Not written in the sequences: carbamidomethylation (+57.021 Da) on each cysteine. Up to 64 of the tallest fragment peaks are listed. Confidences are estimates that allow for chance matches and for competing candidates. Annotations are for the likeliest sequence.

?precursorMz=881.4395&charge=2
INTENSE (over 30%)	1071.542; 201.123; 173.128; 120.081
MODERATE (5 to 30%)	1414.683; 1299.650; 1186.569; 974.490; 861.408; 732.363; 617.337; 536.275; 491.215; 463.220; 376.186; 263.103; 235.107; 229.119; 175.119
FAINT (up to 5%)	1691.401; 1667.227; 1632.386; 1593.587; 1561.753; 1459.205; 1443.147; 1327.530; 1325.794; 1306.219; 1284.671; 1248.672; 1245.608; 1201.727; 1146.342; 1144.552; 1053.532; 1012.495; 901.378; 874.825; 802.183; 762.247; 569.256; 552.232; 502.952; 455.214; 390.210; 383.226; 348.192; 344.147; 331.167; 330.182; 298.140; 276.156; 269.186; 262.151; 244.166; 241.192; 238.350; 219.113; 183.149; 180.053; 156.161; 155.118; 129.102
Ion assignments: 175.119 is y1 +R; 262.151 is y2 +S; 390.210 is y3 +Q; 617.337 is y5 +NI; 732.363 is y6 +D; 861.408 is y7 +E; 974.490 is y8 +L; 1071.542 is y9 +P; 536.275 is y9^2; 1186.569 is y10 +D; 1299.650 is y11 +L; 1414.683 is y12 +D; 1561.753 is y13 +F; 201.123 is b2 +SI; 348.192 is b3 +F; 463.220 is b4 +D; 1053.532 is y9-H2O; 330.182 is b3-H2O; 1012.495 is b9-H2O; 173.128 is a2; 229.119 is DL internal; 235.107 is FD-CO internal; 263.103 is FD internal; 344.147 is DLD internal; 376.186 is IFD internal; 455.214 is DPLE internal; 491.215 is FDLD internal; 569.256 is PLEDN internal; 120.081 is F immonium
Candidates, best first:
1. SIFDLDPLEDNIQSR (confidence 0.99)
PTMs: none
Molecular formula: C76H120N20O28
Theoretical neutral mass: 1760.8581 Da
Precursor mass error: +3.6 ppm
Explained intensity: 87%
Backbone bonds with an ion: 12 of 14
From protein: Nebulette (NEBL, O76041)
Residues: 850-864

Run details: The analysed material came from Homo sapiens. Sample conditions: clinical group: histologically normal; time: adult; material: heart; extract: basic reversed-phase peptide fractionation; method: basic reversed-phase fractionation, LTQ Orbitrap Elite; fraction: 03. Fragmentation technique: HCD.